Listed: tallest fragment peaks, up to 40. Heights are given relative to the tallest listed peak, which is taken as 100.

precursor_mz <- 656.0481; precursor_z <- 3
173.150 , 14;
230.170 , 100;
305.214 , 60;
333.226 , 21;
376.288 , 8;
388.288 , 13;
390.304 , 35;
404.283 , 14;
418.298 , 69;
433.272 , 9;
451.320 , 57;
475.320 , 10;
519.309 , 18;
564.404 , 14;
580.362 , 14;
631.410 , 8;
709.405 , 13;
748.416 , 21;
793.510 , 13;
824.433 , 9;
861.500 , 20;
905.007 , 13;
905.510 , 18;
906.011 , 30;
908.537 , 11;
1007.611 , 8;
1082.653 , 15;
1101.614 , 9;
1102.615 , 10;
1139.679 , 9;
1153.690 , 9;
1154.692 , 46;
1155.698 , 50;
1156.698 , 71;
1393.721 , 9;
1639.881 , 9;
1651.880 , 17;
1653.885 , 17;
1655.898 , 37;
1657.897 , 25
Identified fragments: 451.320 [y(1) +K(tmtpro)], 580.362 [y(2) +E], 709.405 [y(3) +E], 824.433 [y(4) +D], 418.298 [b(1) +(tmtpro)-I], 390.304 [a(1)], 305.214 [tag ion]
Candidate: (tmtpro)-IYEK(tmtpro)DEEK(tmtpro), probability 0.99
PTMs: a TMTpro tag on the N-terminus, a TMTpro tag on K4 and a TMTpro tag on K8 | Chemical formula: C70[13C]21H147N13[15N]6O27 | Precursor error: -0.8 ppm | Backbone bonds with an ion: 5 of 7 | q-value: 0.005 | Protein: Glyoxalase domain-containing protein 4 (GLOD4, Q9HC38) | Location: 178-185 | Precursor neutral mass: 1965.122 Da

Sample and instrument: Material from Homo sapiens was analysed. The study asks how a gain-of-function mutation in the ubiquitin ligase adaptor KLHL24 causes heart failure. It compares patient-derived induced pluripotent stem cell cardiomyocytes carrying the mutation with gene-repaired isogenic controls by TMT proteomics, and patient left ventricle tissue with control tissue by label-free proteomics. Proteolysis: trypsin. For these measurements the instrument was Orbitrap Exploris 480 and fragmentation was done by HCD.